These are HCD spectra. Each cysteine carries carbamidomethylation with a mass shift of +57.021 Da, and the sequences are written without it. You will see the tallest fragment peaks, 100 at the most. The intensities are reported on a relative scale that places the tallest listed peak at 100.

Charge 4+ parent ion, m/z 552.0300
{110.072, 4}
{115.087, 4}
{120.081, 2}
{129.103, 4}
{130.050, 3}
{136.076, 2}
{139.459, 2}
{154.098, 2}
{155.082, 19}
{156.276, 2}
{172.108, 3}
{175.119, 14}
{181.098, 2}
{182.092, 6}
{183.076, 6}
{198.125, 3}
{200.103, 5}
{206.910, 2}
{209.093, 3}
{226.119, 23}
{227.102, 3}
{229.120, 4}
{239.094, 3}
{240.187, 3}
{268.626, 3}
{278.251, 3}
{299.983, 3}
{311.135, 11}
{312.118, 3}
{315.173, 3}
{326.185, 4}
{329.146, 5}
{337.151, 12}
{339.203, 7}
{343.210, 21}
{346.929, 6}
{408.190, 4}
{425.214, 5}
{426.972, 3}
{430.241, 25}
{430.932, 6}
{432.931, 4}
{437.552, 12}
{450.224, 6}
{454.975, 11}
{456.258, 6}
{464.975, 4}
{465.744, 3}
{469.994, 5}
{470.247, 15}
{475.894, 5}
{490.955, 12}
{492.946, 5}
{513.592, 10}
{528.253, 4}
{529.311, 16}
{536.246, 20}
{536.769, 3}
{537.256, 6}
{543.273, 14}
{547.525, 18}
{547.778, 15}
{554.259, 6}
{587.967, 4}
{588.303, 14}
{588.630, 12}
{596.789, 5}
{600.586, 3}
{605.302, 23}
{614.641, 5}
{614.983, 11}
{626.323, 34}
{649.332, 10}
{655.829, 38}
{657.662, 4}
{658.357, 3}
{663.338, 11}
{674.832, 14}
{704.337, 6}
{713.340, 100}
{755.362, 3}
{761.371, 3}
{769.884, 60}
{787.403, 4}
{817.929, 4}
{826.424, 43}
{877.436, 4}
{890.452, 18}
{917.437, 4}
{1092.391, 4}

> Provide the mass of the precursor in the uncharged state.
M = (m/z − 1.00728) × 4 = 2204.091 Da.

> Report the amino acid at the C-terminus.
R, that is, arginine.

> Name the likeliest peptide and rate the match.
QAEPQLLDTHREEEVSPAR - 0.99

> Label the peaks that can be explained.
y12++ at 713.34, y13++ at 769.88, y14++ at 826.42, y11++ at 655.83, y16+++ at 626.32, y4 at 430.24, y10++ at 605.30, int PQ at 226.12, y3 at 343.21, b5-H2O at 536.25, precursor-H2O++++ at 547.53, y15++ at 890.45, y5 at 529.31, precursor-NH3++++ at 547.78, y1 at 175.12, y11+++ at 437.55, b3-H2O at 311.14, b6-H2O at 649.33, y13+++ at 513.59, int PQL at 339.20, b2-NH3 at 183.08, y12-H2O++ at 704.34, b5 at 554.26, b2-H2O at 182.09, y12+++ at 475.89, y16++++ at 469.99, b3 at 329.15, b2 at 200.10, y10-NH3++ at 596.79, y3-NH3 at 326.19, y7 at 787.40, b8-H2O at 877.44, y9-NH3++ at 528.25, H immonium at 110.07, b4-H2O at 408.19, int LD at 229.12, y13-NH3++ at 761.37, y3++ at 172.11, y6 at 658.36, int EP-H2O at 209.09, b3-NH3 at 312.12, int EP at 227.10, y9++ at 536.77, int PQ-CO at 198.13